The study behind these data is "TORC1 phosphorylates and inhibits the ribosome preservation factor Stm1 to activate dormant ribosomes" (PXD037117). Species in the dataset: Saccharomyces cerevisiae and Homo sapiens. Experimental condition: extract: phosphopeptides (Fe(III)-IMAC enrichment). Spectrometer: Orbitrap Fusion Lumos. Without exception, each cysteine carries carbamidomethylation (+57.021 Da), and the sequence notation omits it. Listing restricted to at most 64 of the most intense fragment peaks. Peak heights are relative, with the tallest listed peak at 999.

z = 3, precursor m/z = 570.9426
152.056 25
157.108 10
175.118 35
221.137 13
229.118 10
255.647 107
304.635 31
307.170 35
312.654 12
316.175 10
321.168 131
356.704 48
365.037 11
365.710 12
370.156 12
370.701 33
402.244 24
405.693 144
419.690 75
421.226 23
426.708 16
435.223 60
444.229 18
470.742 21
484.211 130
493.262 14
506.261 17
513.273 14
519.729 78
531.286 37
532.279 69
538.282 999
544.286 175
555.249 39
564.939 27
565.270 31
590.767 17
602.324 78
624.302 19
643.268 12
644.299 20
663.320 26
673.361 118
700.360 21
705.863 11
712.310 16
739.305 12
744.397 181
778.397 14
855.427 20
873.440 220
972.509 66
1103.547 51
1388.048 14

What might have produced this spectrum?
RRQS(+79.97)MVEAAAENLR
ID confidence: 0.99

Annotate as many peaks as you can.
y1 = 175.12, y3 = 402.24, y4 = 531.29, y5 = 602.32, y6 = 673.36, y7 = 744.40, y8 = 873.44, y9 = 972.51, y10 = 1103.55, b2++ = 157.11, b3++ = 221.14, b4++ = 304.64, b5 = 739.31, b5++ = 370.16, b6++ = 419.69, b7++ = 484.21, b8++ = 519.73, b9++ = 555.25, b10++ = 590.77, b12++ = 712.31, y4-H2O = 513.27, y8-H2O = 855.43, b4-H3PO4++ = 255.65, b5-H3PO4++ = 321.17, b6-H3PO4++ = 370.70, b7-H3PO4++ = 435.22, b8-H3PO4++ = 470.74, b9-H3PO4++ = 506.26, b12-H3PO4++ = 663.32, p-H3PO4+++ = 538.28, p-H2O+++ = 564.94, p-NH3+++ = 565.27, internal VE = 229.12

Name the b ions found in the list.
b2, b3, b4, b5, b6, b7, b8, b9, b10 and b12.

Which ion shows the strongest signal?
For m/z 538.282, the assignment is p-H3PO4+++: the whole peptide after loss of phosphoric acid.